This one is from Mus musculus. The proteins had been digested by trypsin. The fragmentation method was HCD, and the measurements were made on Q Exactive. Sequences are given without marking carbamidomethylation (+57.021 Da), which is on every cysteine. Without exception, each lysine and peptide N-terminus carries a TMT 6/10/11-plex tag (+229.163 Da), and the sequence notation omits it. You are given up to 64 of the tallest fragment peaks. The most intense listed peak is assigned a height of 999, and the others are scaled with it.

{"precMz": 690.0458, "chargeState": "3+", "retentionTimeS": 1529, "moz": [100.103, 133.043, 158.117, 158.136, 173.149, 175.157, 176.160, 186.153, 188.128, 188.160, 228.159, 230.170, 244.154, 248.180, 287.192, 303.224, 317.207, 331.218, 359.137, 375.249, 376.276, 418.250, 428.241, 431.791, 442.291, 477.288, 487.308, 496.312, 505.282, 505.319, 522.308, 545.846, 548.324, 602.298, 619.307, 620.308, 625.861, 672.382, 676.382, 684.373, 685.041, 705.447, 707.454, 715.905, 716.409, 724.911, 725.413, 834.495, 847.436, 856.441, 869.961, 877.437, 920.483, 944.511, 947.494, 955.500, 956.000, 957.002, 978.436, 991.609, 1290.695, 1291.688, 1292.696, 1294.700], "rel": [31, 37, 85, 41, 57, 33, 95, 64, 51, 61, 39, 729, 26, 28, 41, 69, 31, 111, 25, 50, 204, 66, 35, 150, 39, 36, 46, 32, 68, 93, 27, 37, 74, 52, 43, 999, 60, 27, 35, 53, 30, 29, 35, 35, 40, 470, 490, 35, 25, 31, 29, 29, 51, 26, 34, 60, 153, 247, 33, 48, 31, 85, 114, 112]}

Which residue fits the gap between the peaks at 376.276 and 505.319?
The residue matching the gap of 129.043 is glutamate (E), residue mass 129.043.

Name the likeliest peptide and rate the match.
TSSDPTCVEKEK
Estimated confidence: 0.99

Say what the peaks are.
620.308 b4, 230.170 tag ion, 725.413 y8++ 13C, 724.911 y8++, 376.276 y1, 431.791 y3++, 331.218 b1, 505.319 y2, 303.224 a1, 505.282 b3, 418.250 b2, 625.861 y6++, 684.373 prec-NH3+++, 602.298 b4-H2O, 991.609 y4, 487.308 y2-H2O, 716.409 y8-H2O++ 13C, 133.043 immonium C(cam), 545.846 y5++, 477.288 a3, 715.905 y8-H2O++, 676.382 y7++, 978.436 b7, 496.312 y4++, 944.511 int(PTCVEK), 359.137 int(PTC)

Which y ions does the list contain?
y1, y2, y3, y4, y5, y6, y7 and y8.

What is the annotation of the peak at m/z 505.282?
Assignment for m/z 505.282: b3, i.e. the first 3 residues (TSS), charge 1+.

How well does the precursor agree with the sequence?
The m/z should be 690.0448 in theory, so the error is +1.4 ppm.

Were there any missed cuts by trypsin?
1, C-terminal to K10.